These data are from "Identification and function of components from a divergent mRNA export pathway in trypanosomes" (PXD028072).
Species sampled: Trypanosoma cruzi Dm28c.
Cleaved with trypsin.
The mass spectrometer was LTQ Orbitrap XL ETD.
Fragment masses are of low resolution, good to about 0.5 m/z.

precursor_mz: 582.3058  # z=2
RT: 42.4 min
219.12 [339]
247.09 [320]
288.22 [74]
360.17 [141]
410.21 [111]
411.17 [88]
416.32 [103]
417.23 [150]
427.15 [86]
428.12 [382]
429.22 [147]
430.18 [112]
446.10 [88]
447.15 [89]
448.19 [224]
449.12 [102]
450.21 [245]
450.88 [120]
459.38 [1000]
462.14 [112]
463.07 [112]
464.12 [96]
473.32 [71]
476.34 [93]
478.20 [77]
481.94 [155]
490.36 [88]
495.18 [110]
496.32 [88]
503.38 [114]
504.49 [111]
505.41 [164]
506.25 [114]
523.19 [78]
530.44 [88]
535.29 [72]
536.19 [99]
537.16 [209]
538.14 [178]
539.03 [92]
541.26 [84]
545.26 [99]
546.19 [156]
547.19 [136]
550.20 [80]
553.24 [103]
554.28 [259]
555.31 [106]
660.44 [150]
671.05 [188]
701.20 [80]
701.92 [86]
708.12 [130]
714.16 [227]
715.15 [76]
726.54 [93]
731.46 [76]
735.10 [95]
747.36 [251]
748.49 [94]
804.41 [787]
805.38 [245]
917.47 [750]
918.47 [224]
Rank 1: FVIGSDEQLR [very strong]
Mods: none; Chemical formula: C51H82N14O17; Calculated monoisotopic mass: 1162.5982 Da; Mass error: -1.0 ppm; Cleavages seen: 7 of 9; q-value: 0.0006; Protein's organism: Trypanosoma cruzi; Precursor neutral mass: 1162.597 Da; Order not shown by the fragments: F1-V2, L9-R10
Peak labels: 288.22 is y2 | 416.32 is y3 | 545.26 is y4 | 660.44 is y5 | 747.36 is y6 | 804.41 is y7 | 917.47 is y8 | 459.38 is y8++ | 247.09 is b2 | 360.17 is b3 | 417.23 is b4 | 219.12 is a2 | 748.49 is y6 M+1 | 805.38 is y7 M+1 | 918.47 is y8 M+1